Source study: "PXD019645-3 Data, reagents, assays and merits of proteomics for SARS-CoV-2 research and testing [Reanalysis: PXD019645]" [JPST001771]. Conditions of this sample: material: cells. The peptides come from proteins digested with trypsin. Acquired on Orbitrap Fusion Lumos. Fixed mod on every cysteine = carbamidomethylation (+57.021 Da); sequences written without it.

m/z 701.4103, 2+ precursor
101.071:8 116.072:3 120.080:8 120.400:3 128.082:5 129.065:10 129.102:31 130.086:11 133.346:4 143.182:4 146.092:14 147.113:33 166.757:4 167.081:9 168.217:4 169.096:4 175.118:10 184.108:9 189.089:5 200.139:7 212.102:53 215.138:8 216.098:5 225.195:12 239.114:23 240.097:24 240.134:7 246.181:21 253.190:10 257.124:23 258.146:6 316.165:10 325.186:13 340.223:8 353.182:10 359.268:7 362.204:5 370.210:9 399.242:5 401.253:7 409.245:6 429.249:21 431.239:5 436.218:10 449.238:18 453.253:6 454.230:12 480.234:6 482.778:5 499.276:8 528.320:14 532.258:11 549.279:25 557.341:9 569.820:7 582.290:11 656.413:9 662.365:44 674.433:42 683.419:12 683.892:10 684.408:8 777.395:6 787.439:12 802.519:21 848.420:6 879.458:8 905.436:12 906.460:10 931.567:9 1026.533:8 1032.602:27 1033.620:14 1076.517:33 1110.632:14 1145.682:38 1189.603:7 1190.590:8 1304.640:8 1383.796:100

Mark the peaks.
674.433 -> y6 | 1145.682 -> y10 | 147.113 -> y1 | 129.102 -> y1-H2O | 1032.602 -> y9 | 240.097 -> b2-NH3 | 239.114 -> b2-H2O | 257.124 -> b2 | 246.181 -> y2 | 802.519 -> y7 | 429.249 -> PAFL internal | 528.320 -> PAFLV internal | 454.230 -> b4-NH3 | 130.086 -> y1-NH3 | 582.290 -> b5-H2O | 353.182 -> b3-NH3 | 316.165 -> PAF internal | 931.567 -> y8 | 370.210 -> b3 | 1026.533 -> b9-NH3 | 120.080 -> F immonium | 101.071 -> a1 | 879.458 -> b8-NH3 | 359.268 -> y3 | 569.820 -> b10-H2O^2 | 453.253 -> b4-H2O

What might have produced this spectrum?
{"QQLTEKPAFLVK": "almost certain"}

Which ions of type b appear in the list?
b2 and b3.

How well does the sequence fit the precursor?
Against the calculated m/z of 701.4087, the error is +2.3 ppm.

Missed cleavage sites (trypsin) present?
None present.

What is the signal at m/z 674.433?
m/z 674.433 is y6: the last 6 residues (PAFLVK), charge 1+.